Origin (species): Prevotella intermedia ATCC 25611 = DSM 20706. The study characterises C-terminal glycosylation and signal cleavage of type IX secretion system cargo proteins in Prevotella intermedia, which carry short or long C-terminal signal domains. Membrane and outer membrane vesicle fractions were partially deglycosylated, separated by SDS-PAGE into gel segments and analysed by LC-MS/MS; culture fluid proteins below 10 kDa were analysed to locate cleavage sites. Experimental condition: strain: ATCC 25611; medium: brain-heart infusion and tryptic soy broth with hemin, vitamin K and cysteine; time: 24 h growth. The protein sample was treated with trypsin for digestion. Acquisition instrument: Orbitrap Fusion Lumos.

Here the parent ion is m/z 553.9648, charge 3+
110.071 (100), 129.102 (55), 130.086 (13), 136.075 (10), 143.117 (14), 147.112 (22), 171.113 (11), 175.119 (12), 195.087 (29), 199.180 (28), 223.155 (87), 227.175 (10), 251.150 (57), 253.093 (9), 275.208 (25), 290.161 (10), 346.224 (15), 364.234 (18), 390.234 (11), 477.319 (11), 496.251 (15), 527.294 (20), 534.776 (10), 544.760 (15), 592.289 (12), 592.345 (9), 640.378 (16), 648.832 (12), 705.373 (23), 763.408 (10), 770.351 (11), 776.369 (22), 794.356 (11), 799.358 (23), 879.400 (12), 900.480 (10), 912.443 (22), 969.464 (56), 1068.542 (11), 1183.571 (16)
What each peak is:
imm. H	110.071
y(1)-H2O	129.102
y(1)-NH3	130.086
y(1)	147.112
int. II-CO	199.180
a(2)	223.155
int. II	227.175
b(2)	251.150
int. HD	253.093
y(2)	275.208
b(3)-H2O	346.224
b(3)	364.234
y(3)	390.234
b(4)	477.319
y(4)	527.294
y(9)²⁺	534.776
y(10)²⁺	592.289
b(5)	592.345
y(5)	640.378
y(11)²⁺	648.832
y(12)²⁺	705.373
b(7)	763.408
y(9)	1068.542
y(10)	1183.571
Putative peptide: HIIIDGNEQLHDKK - firm, 99%
Modifications: none; Molecular formula: C72H118N22O23; Calculated mass: 1658.8740 Da; Error: -0.9 ppm; Bond coverage: 10 of 13; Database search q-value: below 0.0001; Measured neutral mass: 1658.873 Da; Stretches of unproven order: H1-I2, G6-N7, E8-Q9
Probably mixed in: HGLSTDSSFR (2+, m/z 553.77): y(1) 175.119, b(2) 195.087, b(5) 496.251, y(7) 799.358, y(8) 912.443, y(9) 969.464